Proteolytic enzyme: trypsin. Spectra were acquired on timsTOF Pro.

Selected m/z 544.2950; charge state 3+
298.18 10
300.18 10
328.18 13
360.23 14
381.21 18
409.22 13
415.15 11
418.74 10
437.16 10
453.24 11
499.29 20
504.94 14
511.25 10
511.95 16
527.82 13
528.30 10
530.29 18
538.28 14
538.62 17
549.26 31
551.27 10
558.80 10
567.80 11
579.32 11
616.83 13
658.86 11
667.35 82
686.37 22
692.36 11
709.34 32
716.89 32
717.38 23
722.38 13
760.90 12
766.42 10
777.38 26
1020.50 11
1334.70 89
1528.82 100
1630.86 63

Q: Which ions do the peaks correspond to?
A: 549.26 (y4); 777.38 (y6); 453.24 (y7 2+); 1020.50 (y8); 616.83 (y10 2+); 667.35 (y11 2+); 716.89 (y12 2+); 298.18 (b3); 381.21 (b4-H2O); 418.74 (b8-H2O 2+); 538.62 (p-NH3 3+); 1630.86 (p)

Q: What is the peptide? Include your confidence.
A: TPVTVIDKEVTWDK, 99%

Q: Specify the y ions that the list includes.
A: y4, y6, y7, y8, y10, y11 and y12.